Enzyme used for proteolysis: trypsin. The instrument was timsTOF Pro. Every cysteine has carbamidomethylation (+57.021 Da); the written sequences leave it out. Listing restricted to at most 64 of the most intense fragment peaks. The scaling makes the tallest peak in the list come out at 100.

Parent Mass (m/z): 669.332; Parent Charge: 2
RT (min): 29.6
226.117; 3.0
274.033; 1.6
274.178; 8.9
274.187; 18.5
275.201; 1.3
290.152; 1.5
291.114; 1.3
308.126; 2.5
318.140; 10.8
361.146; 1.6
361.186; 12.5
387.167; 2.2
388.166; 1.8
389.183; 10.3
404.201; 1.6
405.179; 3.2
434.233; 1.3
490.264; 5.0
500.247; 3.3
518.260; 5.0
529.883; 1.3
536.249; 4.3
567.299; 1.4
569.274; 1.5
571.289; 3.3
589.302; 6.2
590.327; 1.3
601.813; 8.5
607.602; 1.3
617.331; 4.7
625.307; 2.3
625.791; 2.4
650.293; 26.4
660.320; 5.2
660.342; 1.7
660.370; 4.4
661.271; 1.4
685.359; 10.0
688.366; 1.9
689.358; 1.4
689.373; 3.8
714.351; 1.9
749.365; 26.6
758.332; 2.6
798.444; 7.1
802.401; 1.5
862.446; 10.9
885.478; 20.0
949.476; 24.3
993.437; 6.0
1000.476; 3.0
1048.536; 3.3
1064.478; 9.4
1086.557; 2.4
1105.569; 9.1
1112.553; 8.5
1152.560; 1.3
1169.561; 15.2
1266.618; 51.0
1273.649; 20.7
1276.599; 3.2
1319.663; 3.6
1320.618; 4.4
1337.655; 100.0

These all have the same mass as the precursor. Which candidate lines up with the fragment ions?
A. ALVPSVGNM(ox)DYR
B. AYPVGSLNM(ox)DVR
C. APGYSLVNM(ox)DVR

The answer is C.

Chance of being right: 0.99
Fragment annotation: 1337.655 (precursor), 1266.618 (y11), 749.365 (y6), 650.293 (y5), 949.476 (y8), 885.478 (y8-64), 274.187 (y2), 1169.561 (y10), 361.186 (a4), 862.446 (y7), 389.183 (b4), 685.359 (y6-64), 1064.478 (b10), 1105.569 (y10-64), 1112.553 (y9), 798.444 (y7-64), 589.302 (b6), 660.320 (precursor-18^2), 518.260 (internal-PGYSL), 617.331 (internal-PGYSLV), 660.370 (a7), 536.249 (y4), 1048.536 (y9-64), 571.289 (b6-18), 405.179 (internal-PGYS), 1000.476 (b10-64), 226.117 (b3), 308.126 (internal-GYS), 625.307 (y11-17^2), 688.366 (b7), 802.401 (b8)